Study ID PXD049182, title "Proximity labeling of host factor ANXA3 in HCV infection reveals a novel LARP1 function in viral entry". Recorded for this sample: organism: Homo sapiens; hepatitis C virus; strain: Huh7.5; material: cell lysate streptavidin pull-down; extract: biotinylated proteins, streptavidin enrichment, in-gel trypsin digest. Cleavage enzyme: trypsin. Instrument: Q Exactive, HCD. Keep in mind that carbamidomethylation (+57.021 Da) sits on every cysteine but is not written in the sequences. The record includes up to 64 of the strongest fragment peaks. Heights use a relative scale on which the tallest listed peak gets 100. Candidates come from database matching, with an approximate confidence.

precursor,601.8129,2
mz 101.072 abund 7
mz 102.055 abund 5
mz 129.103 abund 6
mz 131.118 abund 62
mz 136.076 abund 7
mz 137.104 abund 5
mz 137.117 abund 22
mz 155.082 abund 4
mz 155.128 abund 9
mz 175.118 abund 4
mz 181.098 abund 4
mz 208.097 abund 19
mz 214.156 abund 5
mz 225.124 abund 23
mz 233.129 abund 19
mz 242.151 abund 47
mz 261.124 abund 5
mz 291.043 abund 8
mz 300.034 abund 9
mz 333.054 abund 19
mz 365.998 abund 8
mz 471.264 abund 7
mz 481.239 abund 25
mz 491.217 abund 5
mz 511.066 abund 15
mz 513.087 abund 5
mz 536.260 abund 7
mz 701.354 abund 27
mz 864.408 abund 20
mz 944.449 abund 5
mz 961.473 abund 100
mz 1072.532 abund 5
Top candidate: IQPYTEQSTK[Label:13C(6)15N(2)]
Estimated probability: 99%
Also possible: none
Mods: a heavy SILAC label on K10
Calculated mass: 1201.6070 Da
Precursor mass error: +3.5 ppm
Intensity explained: 66%
Protein: Dyslexia-associated protein KIAA0319-like protein (KIAA0319L, Q8IZA0)
Residues: 831-840
Observed mass: 1201.611 Da
Residues the ladder does not order: I1-Q2, T5-E6, Q7-T9
Peak assignments: {"101.07": "imm. Q", "102.06": "imm. E", "136.08": "imm. Y", "137.12": "y1-H2O", "155.13": "y1", "214.16": "a2", "225.12": "b2-NH3", "233.13": "PY-CO internal", "242.15": "b2", "261.12": "PY internal", "471.26": "y4", "481.24": "y8^2", "491.22": "PYTE internal", "536.26": "y9-H2O^2", "701.35": "y6", "864.41": "y7", "944.45": "y8-NH3", "961.47": "y8"}